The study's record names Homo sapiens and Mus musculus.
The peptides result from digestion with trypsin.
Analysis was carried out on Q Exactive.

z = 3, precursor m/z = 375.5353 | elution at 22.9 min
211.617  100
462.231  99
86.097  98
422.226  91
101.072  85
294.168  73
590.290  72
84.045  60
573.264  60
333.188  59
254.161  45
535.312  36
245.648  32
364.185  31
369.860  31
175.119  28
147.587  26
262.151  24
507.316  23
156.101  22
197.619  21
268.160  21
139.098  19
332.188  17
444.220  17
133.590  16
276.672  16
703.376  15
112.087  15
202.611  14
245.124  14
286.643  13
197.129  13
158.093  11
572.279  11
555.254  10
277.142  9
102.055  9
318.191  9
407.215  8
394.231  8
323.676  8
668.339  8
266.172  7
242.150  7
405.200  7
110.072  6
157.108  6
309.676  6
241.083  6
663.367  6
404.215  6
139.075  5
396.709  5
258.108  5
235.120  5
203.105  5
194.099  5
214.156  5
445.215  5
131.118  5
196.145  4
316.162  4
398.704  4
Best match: RHQLQEASR
Posterior probability: 0.99
Modified residues: none | Molecular formula: C45H77N19O15 | Calculated monoisotopic mass: 1123.5847 Da | Mass error: -0.5 ppm | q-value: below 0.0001 | Protein: Clustered mitochondria protein homolog (CLUH, O75153) | Precursor neutral mass: 1123.584 Da
Annotated peaks: 84.045 is Imm-E-H2O, 86.097 is Imm-L/I, 101.072 is Imm-Q, 102.055 is Imm-E, 110.072 is Imm-H, 112.087 is Imm-R-NH3, 139.075 is b2-NH3²⁺, 147.587 is b2²⁺, 157.108 is y1-H2O, 158.093 is y1-NH3, 175.119 is y1, 202.611 is b3-H2O²⁺, 203.105 is b3-NH3²⁺, 211.617 is b3²⁺, 214.156 is internal QL-CO, 242.150 is internal QL, 245.124 is y2-NH3, 258.108 is internal QE, 262.151 is y2, 266.172 is a2, 268.160 is b4²⁺, 277.142 is b2-NH3, 286.643 is y5-H2O²⁺, 294.168 is b2, 316.162 is y3-NH3, 323.676 is b5-NH3²⁺, 332.188 is b5²⁺, 333.188 is y3, 369.860 is parent-NH3³⁺, 394.231 is a3, 396.709 is b6²⁺, 404.215 is b3-H2O, 405.200 is b3-NH3, 407.215 is y7-H2O²⁺, 422.226 is b3, 444.220 is y4-H2O, 462.231 is y4, 507.316 is a4, 535.312 is b4, 572.279 is y5-H2O, 573.264 is y5-NH3, 590.290 is y5, 663.367 is b5, 703.376 is y6